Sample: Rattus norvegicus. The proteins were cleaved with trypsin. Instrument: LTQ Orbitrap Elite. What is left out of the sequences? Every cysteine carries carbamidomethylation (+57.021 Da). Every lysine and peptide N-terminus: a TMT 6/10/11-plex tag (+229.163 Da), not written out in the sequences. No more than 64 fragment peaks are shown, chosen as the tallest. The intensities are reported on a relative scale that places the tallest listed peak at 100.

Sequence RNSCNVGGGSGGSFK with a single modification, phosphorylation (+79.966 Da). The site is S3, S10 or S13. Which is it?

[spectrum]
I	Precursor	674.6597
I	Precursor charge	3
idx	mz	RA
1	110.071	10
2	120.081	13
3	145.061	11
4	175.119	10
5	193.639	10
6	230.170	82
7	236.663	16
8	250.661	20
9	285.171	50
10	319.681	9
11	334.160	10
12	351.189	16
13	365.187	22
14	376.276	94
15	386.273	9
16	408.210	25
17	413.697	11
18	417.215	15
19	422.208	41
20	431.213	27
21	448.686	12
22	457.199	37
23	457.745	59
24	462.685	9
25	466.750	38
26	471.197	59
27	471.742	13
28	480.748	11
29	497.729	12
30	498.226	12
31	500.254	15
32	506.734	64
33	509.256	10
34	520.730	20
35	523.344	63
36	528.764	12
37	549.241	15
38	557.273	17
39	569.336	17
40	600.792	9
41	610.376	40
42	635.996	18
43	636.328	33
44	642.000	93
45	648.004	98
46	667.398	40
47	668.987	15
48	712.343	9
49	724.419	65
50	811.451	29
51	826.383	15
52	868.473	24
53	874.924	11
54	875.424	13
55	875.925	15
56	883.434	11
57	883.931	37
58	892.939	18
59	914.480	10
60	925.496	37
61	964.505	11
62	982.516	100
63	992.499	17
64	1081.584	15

The modification is located at S3, i.e. RNS[Phospho]CNVGGGSGGSFK. S3 accounts for b5++ at 471.197, y8 at 925.496 and y9 at 982.516, which S10 cannot do. S3 accounts for b5++ at 471.197, y5 at 724.419 and y9 at 982.516, which S13 cannot do.

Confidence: very high
Peak labels:
y9: 982.516
y1: 376.276
parent-H3PO4+++: 642.000
tag ion: 230.170
y5: 724.419
y2: 523.344
b5++: 471.197
b3-H3PO4++: 285.171
b5-H3PO4++: 422.208
y4: 667.398
y3: 610.376
y8: 925.496
y6: 811.451
y7: 868.473
b4-H3PO4++: 365.187
b2++: 250.661
b6++: 520.730
b3-H3PO4: 569.336
b9-H3PO4++: 557.273
b7-H3PO4++: 500.254
b7++: 549.241
y10: 1081.584
parent-NH3+++: 668.987
b6-H3PO4++: 471.742
imm(F): 120.081
b8-H3PO4++: 528.764
y9-H2O: 964.505
GS internal: 145.061
b1++: 193.639
b3++: 334.160
b10-H3PO4++: 600.792
b5-NH3++: 462.685
b1: 386.273